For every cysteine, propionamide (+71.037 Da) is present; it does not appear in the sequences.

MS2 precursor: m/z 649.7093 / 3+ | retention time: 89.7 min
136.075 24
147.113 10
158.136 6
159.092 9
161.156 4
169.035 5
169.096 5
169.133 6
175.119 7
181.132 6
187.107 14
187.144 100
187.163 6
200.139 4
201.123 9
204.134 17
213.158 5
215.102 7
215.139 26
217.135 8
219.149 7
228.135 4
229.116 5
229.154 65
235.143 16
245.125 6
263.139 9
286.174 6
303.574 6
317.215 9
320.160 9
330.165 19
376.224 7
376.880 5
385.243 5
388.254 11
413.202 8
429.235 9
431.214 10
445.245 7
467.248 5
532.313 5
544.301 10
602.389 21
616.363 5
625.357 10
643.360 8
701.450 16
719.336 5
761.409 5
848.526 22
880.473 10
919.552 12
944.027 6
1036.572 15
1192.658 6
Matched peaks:
147.11,y1 +K
204.13,y2 +G
317.22,y3 +I
388.25,y4 +A
602.39,y6 +TL
701.45,y7 +V
848.53,y8 +F
919.55,y9 +A
215.14,b2 +TI
431.21,b4 +TD
544.30,b5 +I
643.36,b6 +V
187.11,y2-NH3
413.20,b4-H2O
625.36,b6-H2O
187.14,a2
200.14,int. LN-CO
201.12,int. VT
213.16,int. IV
228.14,int. LN
229.12,int. DI
286.17,int. TLA
320.16,int. TAF
330.17,int. ITD
385.24,int. VTLA
429.24,int. TDIV
Possible peptides:
1. TITDIVLNGTAFVTLAIGK (confidence 99%)
Mods: none
Molecular formula: C89H151N21O27
Mass error: -1.4 ppm
Backbone bonds with an ion: 12 of 18
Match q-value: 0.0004
From protein: 2,4-dienoyl-CoA reductase [(3E)-enoyl-CoA-producing], mitochondrial (DECR1, A0A3Q1LNW7)
Position in protein: 157-175
Protein's organism: Bos taurus
Stretches of unproven order: T1-I2, T3-D4, L7-T10, T14-L15

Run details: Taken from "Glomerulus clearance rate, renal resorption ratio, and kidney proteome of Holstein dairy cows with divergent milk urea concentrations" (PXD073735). This sample is of Bos taurus origin. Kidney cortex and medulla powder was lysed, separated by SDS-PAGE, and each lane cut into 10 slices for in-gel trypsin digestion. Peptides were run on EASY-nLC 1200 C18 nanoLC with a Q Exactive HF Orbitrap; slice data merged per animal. Experimental condition: strain: German Holstein; material: kidney cortex and medulla; medium: total mixed ration, 15% crude protein. Cleaved with trypsin. Instrument | Q Exactive HF.